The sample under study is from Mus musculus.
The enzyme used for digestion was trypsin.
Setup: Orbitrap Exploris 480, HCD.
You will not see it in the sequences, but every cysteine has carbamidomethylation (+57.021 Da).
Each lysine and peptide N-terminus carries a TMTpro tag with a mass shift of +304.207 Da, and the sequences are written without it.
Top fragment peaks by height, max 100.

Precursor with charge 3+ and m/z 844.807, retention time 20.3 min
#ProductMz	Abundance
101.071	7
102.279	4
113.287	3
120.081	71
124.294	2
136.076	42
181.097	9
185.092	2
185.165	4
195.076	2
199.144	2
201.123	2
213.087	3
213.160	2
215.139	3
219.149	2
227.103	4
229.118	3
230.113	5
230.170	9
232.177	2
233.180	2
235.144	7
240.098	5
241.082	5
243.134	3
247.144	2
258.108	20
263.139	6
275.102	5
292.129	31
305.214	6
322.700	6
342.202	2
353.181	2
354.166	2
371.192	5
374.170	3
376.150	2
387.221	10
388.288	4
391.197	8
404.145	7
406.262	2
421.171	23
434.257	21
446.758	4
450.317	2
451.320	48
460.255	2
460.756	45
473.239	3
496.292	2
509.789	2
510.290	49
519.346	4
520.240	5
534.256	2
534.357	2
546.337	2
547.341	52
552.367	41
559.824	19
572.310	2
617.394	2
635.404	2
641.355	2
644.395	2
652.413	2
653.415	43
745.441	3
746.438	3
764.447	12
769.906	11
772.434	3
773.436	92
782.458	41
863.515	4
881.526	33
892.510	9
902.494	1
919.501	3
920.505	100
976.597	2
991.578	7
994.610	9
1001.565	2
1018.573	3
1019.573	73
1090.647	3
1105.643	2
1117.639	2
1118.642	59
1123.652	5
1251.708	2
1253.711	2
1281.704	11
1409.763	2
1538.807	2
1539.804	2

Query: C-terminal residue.
K, that is, lysine.

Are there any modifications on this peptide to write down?
Negative.

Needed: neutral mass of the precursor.
Mass (neutral) 2531.399 Da, computed as (m/z − 1.00728) × 3.

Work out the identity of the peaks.
y1 +K (451.320); y2 +T (552.367); y3 +T (653.415); y4 +E (782.458); y5 +V (881.526); y6 +I (994.610); y7 +E (1123.652); y8 +Q (1251.708); b1 +E (434.257); b2 +L (547.341); b3 +P (644.395); b4 +E (773.436); b5 +F (920.505); b6 +V (1019.573); b7 +V (1118.642); b8 +Y (1281.704); b9 +Q (1409.763); b10 +E (1538.807); y2-H2O (534.357); y3-H2O (635.404); y4-H2O (764.447); y5-H2O (863.515); y6-H2O (976.597); y7-H2O (1105.643); b5-H2O (902.494); b6-H2O (1001.565); a1 (406.262); a2 (519.346); a4 (745.441); a5 (892.510); a6 (991.578); a7 (1090.647); a8 (1253.711); internal IV-CO (185.165); internal VV (199.144); internal VE-CO (201.123); internal IV (213.160); internal EI-CO (215.139); internal FV-CO (219.149); internal PE (227.103); internal VE (229.118); internal QE-CO (230.113); internal VY-CO (235.144); internal QE-H2O (240.098); internal EI (243.134); internal FV (247.144); internal QE (258.108); internal VY (263.139); internal YQ (292.129); internal EIV (342.202); internal QEI-H2O (353.181); internal QEI (371.192); internal PEF (374.170); internal VYQ (391.197); internal YQE (421.171); internal PEFV (473.239); internal VYQE (520.240); internal YQEI (534.256); internal PEFVV (572.310); imm. Q (101.071); imm. F (120.081); imm. Y (136.076); intact tag (305.214); b10 13C (1539.804)

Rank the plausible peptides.
ELPEFVVYQEIVETTK
Confidence: 0.99
Alternative assignments: none

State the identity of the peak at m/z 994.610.
m/z 994.610 represents y6, namely the last 6 residues (IVETTK), charge 1+.